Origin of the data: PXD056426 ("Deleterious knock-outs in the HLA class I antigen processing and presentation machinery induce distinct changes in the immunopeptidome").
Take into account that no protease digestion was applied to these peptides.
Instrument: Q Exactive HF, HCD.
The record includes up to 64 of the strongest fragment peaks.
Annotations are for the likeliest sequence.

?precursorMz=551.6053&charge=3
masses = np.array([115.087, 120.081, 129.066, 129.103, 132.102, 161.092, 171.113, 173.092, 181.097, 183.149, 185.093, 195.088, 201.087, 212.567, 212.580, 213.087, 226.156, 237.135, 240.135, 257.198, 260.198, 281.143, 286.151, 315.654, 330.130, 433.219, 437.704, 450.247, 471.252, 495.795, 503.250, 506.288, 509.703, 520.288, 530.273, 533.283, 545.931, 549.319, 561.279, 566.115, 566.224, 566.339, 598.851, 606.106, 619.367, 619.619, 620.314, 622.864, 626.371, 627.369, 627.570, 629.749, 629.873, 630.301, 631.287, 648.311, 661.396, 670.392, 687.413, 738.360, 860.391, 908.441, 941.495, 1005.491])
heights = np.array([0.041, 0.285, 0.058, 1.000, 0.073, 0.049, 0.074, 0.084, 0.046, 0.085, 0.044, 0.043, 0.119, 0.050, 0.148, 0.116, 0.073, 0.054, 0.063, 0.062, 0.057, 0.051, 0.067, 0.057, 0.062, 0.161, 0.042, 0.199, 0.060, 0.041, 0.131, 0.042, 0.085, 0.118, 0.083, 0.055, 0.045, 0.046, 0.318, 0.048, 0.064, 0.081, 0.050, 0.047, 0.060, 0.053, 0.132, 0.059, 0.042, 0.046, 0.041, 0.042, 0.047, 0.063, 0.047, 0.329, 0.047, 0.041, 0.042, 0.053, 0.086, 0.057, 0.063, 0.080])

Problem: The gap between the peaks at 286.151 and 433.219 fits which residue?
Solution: They sit 147.068 apart, and that matches phenylalanine (F) (residue mass 147.068).

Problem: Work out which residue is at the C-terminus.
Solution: Leucine or isoleucine (L/I).

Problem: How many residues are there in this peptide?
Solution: Its length is 13 residues.

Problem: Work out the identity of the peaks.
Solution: 132.102 y1, 260.198 y2, 908.441 y7, 1005.491 y8, 503.250 y8++, 286.151 b2, 433.219 b3, 561.279 b4, 281.143 b4++, 648.311 b5, 860.391 b7, 941.495 y8-CH4SO, 471.252 y8-CH4SO++, 630.301 b5-H2O, 631.287 b5-NH3, 315.654 b5-H2O++, 533.283 a4, 620.314 a5, 530.273 prec-CH4SO+++, 545.931 prec-NH3+++, 120.081 imm F

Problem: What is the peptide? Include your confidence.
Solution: REFQSPDEEM(ox)KKI [very high]

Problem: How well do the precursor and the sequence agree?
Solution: The calculated m/z equals 551.6031; accordingly, the error equals +3.9 ppm.

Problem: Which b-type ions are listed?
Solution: b2, b3, b4, b5 and b7.